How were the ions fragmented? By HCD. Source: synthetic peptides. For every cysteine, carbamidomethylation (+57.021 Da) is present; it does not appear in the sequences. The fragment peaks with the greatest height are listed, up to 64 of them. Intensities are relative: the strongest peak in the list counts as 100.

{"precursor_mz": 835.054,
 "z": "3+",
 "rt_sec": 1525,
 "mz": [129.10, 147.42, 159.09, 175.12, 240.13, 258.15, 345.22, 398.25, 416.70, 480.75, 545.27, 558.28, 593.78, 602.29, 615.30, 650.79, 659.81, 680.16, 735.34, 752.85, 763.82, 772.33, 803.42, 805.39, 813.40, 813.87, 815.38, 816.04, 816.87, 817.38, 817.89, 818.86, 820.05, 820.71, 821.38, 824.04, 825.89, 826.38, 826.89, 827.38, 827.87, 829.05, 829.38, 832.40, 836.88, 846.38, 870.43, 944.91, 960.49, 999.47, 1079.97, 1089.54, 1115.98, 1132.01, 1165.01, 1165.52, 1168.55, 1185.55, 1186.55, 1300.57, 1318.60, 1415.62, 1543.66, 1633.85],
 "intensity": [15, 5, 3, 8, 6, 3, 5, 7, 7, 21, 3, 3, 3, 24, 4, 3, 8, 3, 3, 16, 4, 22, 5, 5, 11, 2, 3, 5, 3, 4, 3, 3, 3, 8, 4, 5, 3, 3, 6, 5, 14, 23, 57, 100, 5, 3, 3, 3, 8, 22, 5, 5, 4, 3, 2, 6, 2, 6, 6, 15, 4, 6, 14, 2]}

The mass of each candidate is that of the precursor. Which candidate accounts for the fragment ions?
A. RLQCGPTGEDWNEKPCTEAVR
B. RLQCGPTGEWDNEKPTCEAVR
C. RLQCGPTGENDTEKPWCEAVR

Answer: B
Number of matched b and y ions: 24 for A, 27 for B and 12 for C.

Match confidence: 99%
Fragment assignments: 175.12 = y1 | 345.22 = y3 | 735.34 = y6 | 832.40 = y7 | 416.70 = y7(2+) | 960.49 = y8 | 480.75 = y8(2+) | 1089.54 = y9 | 545.27 = y9(2+) | 602.29 = y10(2+) | 1318.60 = y11 | 659.81 = y11(2+) | 752.85 = y12(2+) | 817.38 = y13(2+) | 398.25 = b3 | 558.28 = b4 | 615.30 = b5 | 813.40 = b7 | 870.43 = b8 | 999.47 = b9 | 1185.55 = b10 | 1300.57 = b11 | 650.79 = b11(2+) | 1543.66 = b13 | 772.33 = b13(2+) | 1079.97 = b18(2+) | 1165.01 = b20(2+) | 815.38 = y7-NH3 | 1186.55 = y10-NH3 | 593.78 = y10-NH3(2+) | 1165.52 = y20-NH3(2+) | 763.82 = b13-NH3(2+) | 827.38 = b14-H2O(2+) | 827.87 = b14-NH3(2+) | 829.05 = precursor-H2O(3+) | 829.38 = precursor-NH3(3+) | 240.13 = int EK-H2O | 258.15 = int EK | 159.09 = immonium W